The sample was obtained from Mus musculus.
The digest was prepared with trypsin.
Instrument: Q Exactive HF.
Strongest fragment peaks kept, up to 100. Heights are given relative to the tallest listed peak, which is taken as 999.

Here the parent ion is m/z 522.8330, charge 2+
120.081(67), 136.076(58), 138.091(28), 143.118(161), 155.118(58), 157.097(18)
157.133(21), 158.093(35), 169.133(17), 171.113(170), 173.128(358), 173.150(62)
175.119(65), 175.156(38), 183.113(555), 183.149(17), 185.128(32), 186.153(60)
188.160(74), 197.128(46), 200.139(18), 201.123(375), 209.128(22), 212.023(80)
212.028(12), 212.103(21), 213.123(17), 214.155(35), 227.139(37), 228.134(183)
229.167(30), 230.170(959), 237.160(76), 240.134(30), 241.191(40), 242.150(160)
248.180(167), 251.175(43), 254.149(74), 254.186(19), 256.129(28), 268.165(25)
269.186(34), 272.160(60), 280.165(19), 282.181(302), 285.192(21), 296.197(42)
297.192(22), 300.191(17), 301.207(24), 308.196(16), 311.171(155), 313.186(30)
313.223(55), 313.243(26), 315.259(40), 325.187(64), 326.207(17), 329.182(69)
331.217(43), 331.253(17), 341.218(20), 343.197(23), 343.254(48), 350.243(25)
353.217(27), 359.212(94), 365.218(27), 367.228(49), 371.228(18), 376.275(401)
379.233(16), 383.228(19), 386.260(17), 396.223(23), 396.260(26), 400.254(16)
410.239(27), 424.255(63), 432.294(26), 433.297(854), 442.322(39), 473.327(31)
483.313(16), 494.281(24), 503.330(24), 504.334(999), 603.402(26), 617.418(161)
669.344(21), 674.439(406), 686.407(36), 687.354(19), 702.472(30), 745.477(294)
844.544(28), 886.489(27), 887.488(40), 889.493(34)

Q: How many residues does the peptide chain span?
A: 9 residues long.

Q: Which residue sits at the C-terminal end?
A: The residue is lysine (K).

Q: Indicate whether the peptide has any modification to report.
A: Yes, modified as follows: a TMT 6/10/11-plex tag on K9.

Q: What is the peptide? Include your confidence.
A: VTVAGLAGK(+229.16)
Confidence in the match: confident

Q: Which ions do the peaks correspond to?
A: y3 (504.334) | whole tag (230.170) | y2 (433.297) | b2-H2O (183.113) | y5 (674.439) | y1 (376.275) | b2 (201.123) | a2 (173.128) | b3-H2O (282.181) | y6 (745.477) | VAG internal (228.134) | VA internal (171.113) | VA-CO internal (143.118) | y4 (617.418) | AGL internal (242.150) | TVA-H2O internal (254.149) | TVAG internal (329.182) | TVA internal (272.160) | LA internal (185.128) | AGLA internal (313.186) | y7 (844.544) | b5-H2O (410.239) | b4-H2O (353.217) | LA-CO internal (157.133) | VAGL internal (341.218) | b4 (371.228) | b3 (300.191)

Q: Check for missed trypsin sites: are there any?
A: Count: 0.